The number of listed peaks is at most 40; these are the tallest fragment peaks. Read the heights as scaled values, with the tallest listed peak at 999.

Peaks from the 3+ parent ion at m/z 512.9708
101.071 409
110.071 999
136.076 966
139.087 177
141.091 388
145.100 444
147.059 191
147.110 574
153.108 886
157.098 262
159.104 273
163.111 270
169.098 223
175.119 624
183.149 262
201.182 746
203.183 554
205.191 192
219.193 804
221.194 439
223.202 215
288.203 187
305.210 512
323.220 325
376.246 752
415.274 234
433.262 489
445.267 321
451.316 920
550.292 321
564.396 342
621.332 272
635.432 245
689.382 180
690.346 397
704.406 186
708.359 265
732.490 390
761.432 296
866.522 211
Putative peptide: [iTRAQ8plex]-AC[Propionamide]ASPPAIK[iTRAQ8plex] (fairly confident)
PTMs: an iTRAQ 8-plex tag on the N-terminus, propionamide on C2 and an iTRAQ 8-plex tag on K9
Molecular formula: C54[13C]14H117N17[15N]2O18S
Explained intensity: 28%
Backbone bonds with an ion: 8 of 8
Residues the ladder does not order: none
Peaks accounted for: 305.21: intact tag, 376.25: b1, 415.27: y5^2, 451.32: y1, 550.29: b2, 564.40: y2, 621.33: b3, 635.43: y3, 690.35: b4-18, 708.36: b4, 732.49: y4

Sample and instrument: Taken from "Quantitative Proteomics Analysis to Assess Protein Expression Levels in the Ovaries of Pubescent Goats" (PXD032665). The origin of the sample is Capra hircus. Sample conditions: strain: Anhui white goat; material: ovary; itraq mix: prepubertal and pubertal ovaries. The digestion used trypsin. Measurements were performed with Q Exactive HF as the instrument.